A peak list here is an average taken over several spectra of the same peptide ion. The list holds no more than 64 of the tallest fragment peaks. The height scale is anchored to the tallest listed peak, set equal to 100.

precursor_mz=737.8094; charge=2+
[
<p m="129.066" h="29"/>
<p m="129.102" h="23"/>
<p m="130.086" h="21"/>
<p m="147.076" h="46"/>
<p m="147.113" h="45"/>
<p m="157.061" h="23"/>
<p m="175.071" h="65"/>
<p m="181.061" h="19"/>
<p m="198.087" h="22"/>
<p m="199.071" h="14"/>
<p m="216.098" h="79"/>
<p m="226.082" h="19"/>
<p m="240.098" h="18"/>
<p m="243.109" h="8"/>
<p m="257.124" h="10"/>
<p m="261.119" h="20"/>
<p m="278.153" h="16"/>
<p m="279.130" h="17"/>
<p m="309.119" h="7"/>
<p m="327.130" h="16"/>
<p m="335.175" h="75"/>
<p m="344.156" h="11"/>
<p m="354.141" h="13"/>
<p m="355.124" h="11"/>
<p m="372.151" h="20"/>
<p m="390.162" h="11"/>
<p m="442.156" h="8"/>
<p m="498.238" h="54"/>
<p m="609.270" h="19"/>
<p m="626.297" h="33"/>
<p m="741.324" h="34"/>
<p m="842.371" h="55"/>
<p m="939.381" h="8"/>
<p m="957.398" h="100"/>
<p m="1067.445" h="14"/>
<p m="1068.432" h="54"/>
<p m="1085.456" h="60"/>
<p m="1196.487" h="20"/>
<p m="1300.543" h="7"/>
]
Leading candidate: SSSQQDTDQYGMK [99%]
Monoisotopic mass: 1473.6042 Da; Matched intensity: 82%
Ion assignments:
957.40 y8
216.10 int. SQ
335.18 y3
175.07 b2
1085.46 y9
842.37 y7
498.24 y4
1068.43 y9-NH3
147.08 a2
147.11 y1
741.32 y6
626.30 y5
157.06 b2-H2O
129.10 y1-H2O
198.09 int. SQ-H2O
130.09 y1-NH3
1196.49 y10-NH3
372.15 b4-H2O
609.27 y5-NH3
278.15 y2
1067.45 y9-H2O
390.16 b4
344.16 int. SQQ
257.12 int. QQ
939.38 y8-H2O
1300.54 y11

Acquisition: The sample was taken from Escherichia coli. Fragmentation by HCD.